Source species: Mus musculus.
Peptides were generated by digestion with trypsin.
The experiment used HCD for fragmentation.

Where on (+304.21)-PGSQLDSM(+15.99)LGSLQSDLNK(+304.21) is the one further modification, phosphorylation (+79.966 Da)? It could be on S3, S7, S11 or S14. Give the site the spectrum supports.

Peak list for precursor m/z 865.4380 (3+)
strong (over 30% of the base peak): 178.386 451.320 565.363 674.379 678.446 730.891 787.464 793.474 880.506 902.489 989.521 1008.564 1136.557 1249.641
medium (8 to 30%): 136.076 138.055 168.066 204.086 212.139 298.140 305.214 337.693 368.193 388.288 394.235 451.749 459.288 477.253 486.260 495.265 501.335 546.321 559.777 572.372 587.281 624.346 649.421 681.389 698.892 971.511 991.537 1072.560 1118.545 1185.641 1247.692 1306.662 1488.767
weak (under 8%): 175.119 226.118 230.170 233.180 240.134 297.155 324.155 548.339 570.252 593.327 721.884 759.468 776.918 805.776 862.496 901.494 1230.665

Looking at y5 at 880.506 and y6 at 1008.564, the match is with S11, not with S14. Evidence: b7 at 989.521, b8 at 1136.557 and b9 at 1249.641. Fits S11. Does not fit S7. The site that agrees with b4 at 674.379, b6 at 902.489 and b8 at 1136.557 is S11 and not S3. S11 is the modified position, so the peptide reads (+304.21)-PGSQLDSM(+15.99)LGS(+79.97)LQSDLNK(+304.21).

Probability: 99%
Explained peaks: 451.320 -> y1, 565.363 -> y2, 678.446 -> y3, 793.474 -> y4, 880.506 -> y5, 1008.564 -> y6, 459.288 -> b2, 546.321 -> b3, 674.379 -> b4, 787.464 -> b5, 902.489 -> b6, 989.521 -> b7, 1136.557 -> b8, 1249.641 -> b9, 1306.662 -> b10, 548.339 -> y2-17, 862.496 -> y5-18, 991.537 -> y6-17, 1247.692 -> y9-98, 624.346 -> y9-98^2, 971.511 -> b7-18, 1072.560 -> b8-64, 1118.545 -> b8-18, 1185.641 -> b9-64, 1488.767 -> b12-98, 759.468 -> a5, 305.214 -> cleaved tag